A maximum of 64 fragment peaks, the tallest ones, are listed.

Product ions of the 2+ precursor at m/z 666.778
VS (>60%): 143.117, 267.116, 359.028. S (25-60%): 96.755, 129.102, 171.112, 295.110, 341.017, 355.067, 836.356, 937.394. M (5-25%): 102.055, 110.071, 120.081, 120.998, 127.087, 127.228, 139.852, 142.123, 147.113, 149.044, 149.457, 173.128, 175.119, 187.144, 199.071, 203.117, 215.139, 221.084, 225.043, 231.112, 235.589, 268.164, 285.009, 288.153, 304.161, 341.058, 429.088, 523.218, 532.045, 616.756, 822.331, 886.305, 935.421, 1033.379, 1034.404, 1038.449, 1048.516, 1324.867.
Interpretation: M(ox)FTTDGSWSER
Match confidence: high
Other possibilities: none found
Calculated monoisotopic mass: 1331.5452 Da; Backbone bonds with an ion: 5 of 10; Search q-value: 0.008; From protein: Transporter (TRIADDRAFT_38332, B3S9D9); Observed mass: 1331.541 Da; Order not fixed by the main ion series: M1-F2, D5-S9
Peak assignments: {"102.06": "imm E", "120.08": "imm F", "175.12": "y1+", "231.11": "b2-CH4SO+", "267.12": "a2+", "295.11": "b2+", "304.16": "y2+", "836.36": "y7+", "937.39": "y8+", "1038.45": "y9+"}

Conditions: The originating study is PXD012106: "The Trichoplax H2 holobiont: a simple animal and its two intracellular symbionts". Derived from Trichoplax sp. H2. Sample conditions: material: whole animals. Protease used: trypsin. Fragmentation by HCD; spectra measured on Q Exactive.